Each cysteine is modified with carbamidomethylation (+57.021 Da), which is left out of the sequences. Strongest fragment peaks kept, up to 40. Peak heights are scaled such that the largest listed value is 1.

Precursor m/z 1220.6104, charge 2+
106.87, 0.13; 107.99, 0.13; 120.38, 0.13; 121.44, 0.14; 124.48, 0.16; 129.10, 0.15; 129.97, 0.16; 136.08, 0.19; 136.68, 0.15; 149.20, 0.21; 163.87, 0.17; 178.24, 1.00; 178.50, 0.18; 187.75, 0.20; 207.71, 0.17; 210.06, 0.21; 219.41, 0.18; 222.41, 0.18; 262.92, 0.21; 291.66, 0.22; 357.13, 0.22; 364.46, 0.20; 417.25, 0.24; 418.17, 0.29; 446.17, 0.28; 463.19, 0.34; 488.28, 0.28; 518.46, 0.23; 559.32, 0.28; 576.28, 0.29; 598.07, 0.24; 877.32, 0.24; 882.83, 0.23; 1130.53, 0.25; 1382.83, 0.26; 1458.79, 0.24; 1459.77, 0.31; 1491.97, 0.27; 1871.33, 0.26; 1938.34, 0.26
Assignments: y4 = 417.25, y5 = 488.28, y6 = 559.32, y14 = 1458.79, b5 = 463.19, b6 = 576.28, y1-H2O = 129.10, b5-NH3 = 446.17, imm(Y) = 136.08
Ranking:
* AGGYNIQMFSDILQTEIAAAAQK (prob. 0.90)
Monoisotopic mass: 2439.2104 Da
Precursor mass error: -1.7 ppm
Matched intensity: 24%
Cleavages seen: 6 of 22
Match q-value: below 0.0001
Residues the ladder does not order: A1-N5, Q7-F9, S10-I17, A20-K23

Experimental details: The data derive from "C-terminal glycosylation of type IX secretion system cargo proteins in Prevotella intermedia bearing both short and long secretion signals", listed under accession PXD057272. Species of origin: Prevotella intermedia ATCC 25611 = DSM 20706. The sample: strain: ATCC 25611; medium: brain-heart infusion and tryptic soy broth with hemin, vitamin K and cysteine; time: 24 h growth. The proteins were cleaved with trypsin. Spectrometer: Orbitrap Fusion Lumos.